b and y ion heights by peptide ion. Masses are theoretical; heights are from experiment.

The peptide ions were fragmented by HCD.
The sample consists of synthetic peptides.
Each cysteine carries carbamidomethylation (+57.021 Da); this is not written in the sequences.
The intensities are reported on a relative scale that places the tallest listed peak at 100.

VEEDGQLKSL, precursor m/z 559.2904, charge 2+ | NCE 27
132.102  8 y1
219.134  34 y2
229.118  100 b2
347.229  27 y3
358.161  11 b3
445.235  4 y8++
450.227  2 b8++
460.313  14 y4
473.188  6 b4
493.743  8 b9++
509.756  6 y9++
530.209  1 b5
588.372  3 y5
645.393  15 y6
658.268  7 b6
760.420  22 y7
771.352  11 b7
889.463  73 y8
899.447  6 b8
986.479  4 b9
1018.505  22 y9

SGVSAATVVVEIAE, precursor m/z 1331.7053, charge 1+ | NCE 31
331.161  22 b4
402.198  20 b5
473.235  37 b6
574.283  59 b7
673.352  90 b8
772.420  100 b9
871.488  34 b10
1000.531  27 b11

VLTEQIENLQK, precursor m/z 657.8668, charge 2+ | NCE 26
147.113  13 y1
213.160  53 b2
275.171  11 y2
314.207  16 b3
388.255  7 y3
436.745  7 y7++
443.250  5 b4
501.267  3 y8++
502.298  17 y4
551.791  29 y9++
571.309  9 b5
608.333  13 y10++
631.341  38 y5
684.393  6 b6
744.425  39 y6
813.435  3 b7
872.484  44 y7
927.478  3 b8
1001.526  33 y8
1040.562  5 b9
1102.574  100 y9
1168.621  2 b10
1215.658  6 y10

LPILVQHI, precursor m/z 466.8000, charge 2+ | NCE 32
132.102  4 y1
211.144  73 b2
269.161  77 y2
324.228  28 b3
361.732  1 y6++
397.219  21 y3
401.253  3 b7++
410.258  75 y7++
437.312  4 b4
496.288  35 y4
536.381  2 b5
609.372  100 y5
664.439  3 b6
722.456  44 y6
801.498  2 b7
819.509  18 y7

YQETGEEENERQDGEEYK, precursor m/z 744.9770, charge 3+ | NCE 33
147.113  15 y1
292.129  61 b2
310.176  36 y2
421.172  9 b3
439.219  8 y3
512.738  2 y8++
568.261  2 y4
625.283  23 y5
634.281  6 y10++
698.802  9 y11++
740.310  3 y6
763.324  20 y12++
827.845  11 y13++
856.356  42 y14++
868.368  3 y7
906.880  64 y15++
971.401  100 y16++
1024.469  4 y8
1035.430  6 y17++
1153.512  2 y9
1267.555  4 y10
1396.598  1 y11

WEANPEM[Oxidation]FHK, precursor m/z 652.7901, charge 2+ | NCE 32
147.113  17 y1
284.172  21 y2
316.129  86 b2
387.166  28 b3
402.689  17 y6++
431.240  15 y3
578.276  15 y4
804.371  100 y6
918.414  27 y7
989.451  69 y8
1118.494  23 y9

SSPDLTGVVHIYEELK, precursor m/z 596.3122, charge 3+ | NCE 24
175.071  27 b2
260.197  12 y2
466.248  8 y7++
593.827  12 y10++
644.351  19 y11++
681.345  8 y5
700.893  23 y12++
758.406  23 y13++
794.429  4 y6
806.933  100 y14++
931.488  4 y7